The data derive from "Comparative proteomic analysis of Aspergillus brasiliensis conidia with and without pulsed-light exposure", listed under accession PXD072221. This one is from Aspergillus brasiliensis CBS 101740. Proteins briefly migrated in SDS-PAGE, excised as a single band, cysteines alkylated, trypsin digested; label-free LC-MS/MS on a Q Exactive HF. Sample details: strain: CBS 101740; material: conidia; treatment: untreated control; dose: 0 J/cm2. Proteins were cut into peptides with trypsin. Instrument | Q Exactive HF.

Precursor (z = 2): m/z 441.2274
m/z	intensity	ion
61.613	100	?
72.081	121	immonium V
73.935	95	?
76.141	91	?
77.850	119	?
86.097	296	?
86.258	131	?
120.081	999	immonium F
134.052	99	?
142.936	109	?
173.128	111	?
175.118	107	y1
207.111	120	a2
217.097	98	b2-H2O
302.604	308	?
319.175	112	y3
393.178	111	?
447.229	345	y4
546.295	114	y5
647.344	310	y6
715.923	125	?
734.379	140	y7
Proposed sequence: FSTVQGSR - 0.99
Modifications: none
Formula: C37H60N12O13
Calculated monoisotopic mass: 880.4403 Da
Error: -0.0 ppm
Intensity explained: 59%
Cleavages seen: 6 of 7
Protein match: Catalase (ASPBRDRAFT_35995, A0A1L9UYS1)
Protein positions: 117-124
Residues the ladder does not order: G6-S7